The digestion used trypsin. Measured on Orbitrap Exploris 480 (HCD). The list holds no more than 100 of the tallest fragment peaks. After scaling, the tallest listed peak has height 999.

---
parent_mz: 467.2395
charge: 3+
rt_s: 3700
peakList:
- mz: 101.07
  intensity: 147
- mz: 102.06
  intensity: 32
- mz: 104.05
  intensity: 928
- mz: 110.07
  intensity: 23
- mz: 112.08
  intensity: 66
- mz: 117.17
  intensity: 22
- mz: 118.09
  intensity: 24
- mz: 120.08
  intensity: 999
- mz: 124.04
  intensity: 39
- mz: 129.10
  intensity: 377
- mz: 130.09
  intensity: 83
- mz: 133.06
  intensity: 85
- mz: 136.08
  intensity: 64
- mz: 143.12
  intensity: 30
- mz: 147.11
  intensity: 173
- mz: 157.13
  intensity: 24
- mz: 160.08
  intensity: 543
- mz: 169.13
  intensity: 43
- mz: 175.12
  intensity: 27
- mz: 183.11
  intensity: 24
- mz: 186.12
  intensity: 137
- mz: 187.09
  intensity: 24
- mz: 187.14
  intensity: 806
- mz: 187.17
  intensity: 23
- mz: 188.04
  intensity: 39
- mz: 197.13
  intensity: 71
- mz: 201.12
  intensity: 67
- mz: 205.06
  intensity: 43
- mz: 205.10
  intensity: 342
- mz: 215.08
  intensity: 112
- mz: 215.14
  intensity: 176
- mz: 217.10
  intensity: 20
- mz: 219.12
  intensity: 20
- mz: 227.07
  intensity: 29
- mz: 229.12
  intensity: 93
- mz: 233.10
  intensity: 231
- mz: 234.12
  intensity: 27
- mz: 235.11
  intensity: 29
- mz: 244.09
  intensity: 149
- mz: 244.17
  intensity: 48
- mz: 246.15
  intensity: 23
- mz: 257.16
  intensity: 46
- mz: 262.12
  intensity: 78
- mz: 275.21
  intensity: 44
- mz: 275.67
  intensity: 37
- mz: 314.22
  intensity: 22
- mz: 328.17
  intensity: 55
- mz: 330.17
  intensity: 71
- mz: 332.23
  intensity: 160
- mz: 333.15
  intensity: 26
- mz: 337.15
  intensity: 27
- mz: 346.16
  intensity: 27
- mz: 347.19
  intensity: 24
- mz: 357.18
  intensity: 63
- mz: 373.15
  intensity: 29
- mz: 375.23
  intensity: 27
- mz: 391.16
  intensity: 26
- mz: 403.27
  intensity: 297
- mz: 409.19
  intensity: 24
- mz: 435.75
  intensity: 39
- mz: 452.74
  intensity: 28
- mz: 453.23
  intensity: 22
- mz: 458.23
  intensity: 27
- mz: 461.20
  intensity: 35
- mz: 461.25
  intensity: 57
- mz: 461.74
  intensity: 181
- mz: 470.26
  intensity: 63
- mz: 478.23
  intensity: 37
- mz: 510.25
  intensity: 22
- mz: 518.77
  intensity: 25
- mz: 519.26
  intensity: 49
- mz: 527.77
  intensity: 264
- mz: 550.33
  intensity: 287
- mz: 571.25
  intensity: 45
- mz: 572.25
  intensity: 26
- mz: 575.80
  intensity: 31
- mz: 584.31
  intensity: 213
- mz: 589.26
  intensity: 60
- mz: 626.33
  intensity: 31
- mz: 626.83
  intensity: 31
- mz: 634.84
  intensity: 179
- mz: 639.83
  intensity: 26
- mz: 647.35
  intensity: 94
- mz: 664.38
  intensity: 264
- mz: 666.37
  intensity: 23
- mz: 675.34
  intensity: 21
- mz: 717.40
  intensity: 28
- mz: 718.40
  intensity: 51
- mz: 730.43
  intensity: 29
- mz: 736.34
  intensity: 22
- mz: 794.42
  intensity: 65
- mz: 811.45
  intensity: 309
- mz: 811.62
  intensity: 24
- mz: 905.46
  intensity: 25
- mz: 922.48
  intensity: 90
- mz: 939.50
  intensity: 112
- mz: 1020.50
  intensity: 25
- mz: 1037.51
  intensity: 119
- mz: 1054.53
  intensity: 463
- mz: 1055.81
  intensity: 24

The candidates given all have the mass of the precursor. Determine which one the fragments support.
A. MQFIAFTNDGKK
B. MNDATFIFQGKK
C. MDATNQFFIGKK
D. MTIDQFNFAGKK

D
For the b and y ions, the match counts are 4 for A, 4 for B, 4 for C and 18 for D.

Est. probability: 99%
Identified fragments:
ion	m/z
immonium Q	101.07
immonium M	104.05
immonium F	120.08
y1-H2O	129.10
y1-NH3	130.09
y1	147.11
internal-GK	186.12
internal-TI-CO	187.14
internal-TI-H2O	197.13
internal-ID-CO	201.12
a2	205.10
b2-H2O	215.08
internal-TI	215.14
internal-ID	229.12
b2	233.10
internal-FN-CO	234.12
internal-DQ	244.09
internal-AGK	257.16
internal-FN	262.12
y2	275.21
y5^2	275.67
y3-H2O	314.22
b3-H2O	328.17
internal-TID	330.17
y3	332.23
internal-NFA	333.15
internal-IDQ	357.18
internal-DQF	391.16
y4	403.27
b4	461.20
y8-NH3^2	461.74
y8^2	470.26
y9-H2O^2	518.77
y9-NH3^2	519.26
y9^2	527.77
y5	550.33
b5-H2O	571.25
y10-NH3^2	575.80
y10^2	584.31
b5	589.26
y11-NH3^2	626.33
y11-NH3^2 M+1	626.83
y11^2	634.84
y6-NH3	647.35
y6	664.38
b6	736.34
y7-NH3	794.42
y7	811.45
y8-NH3	922.48
y8	939.50
y9-NH3	1037.51
y9	1054.53